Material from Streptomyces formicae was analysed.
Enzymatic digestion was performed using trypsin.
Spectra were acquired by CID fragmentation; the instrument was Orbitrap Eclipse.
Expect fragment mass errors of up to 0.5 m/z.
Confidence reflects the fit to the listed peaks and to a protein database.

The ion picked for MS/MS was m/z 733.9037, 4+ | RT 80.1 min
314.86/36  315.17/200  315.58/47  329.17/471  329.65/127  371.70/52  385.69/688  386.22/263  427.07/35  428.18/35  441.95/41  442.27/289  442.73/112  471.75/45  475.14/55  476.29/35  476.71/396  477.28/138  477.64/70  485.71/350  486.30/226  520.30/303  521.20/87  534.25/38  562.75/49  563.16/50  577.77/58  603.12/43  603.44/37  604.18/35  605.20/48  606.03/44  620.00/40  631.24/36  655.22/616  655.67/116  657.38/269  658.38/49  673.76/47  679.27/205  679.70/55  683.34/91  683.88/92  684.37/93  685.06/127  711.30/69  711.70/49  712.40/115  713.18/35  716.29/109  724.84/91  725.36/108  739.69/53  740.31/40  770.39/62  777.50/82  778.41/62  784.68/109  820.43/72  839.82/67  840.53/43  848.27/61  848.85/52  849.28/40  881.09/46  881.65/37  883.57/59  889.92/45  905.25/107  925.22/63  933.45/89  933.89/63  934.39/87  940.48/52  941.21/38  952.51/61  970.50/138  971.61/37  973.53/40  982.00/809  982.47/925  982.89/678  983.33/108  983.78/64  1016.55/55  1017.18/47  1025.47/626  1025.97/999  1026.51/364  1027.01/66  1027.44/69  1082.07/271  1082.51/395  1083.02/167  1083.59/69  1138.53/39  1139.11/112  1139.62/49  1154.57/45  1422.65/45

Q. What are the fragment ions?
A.
- 329.17: b4(2+)
- 385.69: b5(2+)
- 442.27: b6(2+)
- 475.14: y4
- 485.71: y13(3+) or b7(2+)
- 520.30: b3
- 521.20: b3+i
- 603.44: y5
- 655.22: y18(3+)
- 657.38: b4
- 658.38: b4+i
- 683.34: b11(2+)
- 684.37: y19(3+)
- 716.29: y6
- 770.39: b5
- 777.50: b20(3+)
- 784.68: y14(2+)
- 883.57: b6
- 905.25: y16(2+)
- 933.45: y17(2+)
- 940.48: y8
- 952.51: b7-H2O
- 970.50: b7
- 971.61: b7+i
- 982.47: y18(2+)
- 1025.97: y19(2+)
- 1082.51: y20(2+)
- 1139.11: y21(2+)
- 1154.57: y10

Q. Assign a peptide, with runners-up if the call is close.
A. [TMTpro]-TGGHLLSPGIQLGQDLTSHLQATQR
Confidence in the match: 99%